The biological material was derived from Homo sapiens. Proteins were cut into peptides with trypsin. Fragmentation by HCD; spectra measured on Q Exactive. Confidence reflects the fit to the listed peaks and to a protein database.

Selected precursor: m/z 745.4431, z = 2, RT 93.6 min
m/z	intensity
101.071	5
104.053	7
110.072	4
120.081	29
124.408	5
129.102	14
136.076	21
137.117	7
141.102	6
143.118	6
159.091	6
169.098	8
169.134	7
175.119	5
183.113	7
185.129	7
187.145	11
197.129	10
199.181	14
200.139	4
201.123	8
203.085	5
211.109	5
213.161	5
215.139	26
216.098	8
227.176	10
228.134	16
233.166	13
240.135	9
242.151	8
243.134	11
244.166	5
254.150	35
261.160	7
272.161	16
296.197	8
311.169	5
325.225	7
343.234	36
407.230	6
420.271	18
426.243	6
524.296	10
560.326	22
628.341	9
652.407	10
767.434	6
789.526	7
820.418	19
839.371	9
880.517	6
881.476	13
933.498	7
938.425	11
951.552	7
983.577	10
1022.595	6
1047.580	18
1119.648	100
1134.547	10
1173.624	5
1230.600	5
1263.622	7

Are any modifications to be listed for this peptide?
Yes, this peptide has a heavy SILAC label on R15.

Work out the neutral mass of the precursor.
With 1.00728 as the proton mass, (m/z − 1.00728) × 2 = 1488.872 Da.

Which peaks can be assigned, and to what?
{"187.145": "a2", "197.129": "b2-H2O", "215.139": "b2", "240.135": "int(PAA)", "244.166": "a3", "254.150": "b3-H2O", "272.161": "b3", "426.243": "y4", "560.326": "y11^2", "652.407": "y6", "767.434": "y7", "880.517": "y8", "951.552": "b10", "1022.595": "y10", "1119.648": "y11"}

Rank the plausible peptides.
LTGVPAALDLITSGR[Label:13C(6)]
Confidence: highly likely, 90%
Other possibilities: n/a

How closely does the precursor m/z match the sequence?
Theory gives m/z 745.4376; the error is then +7.3 ppm.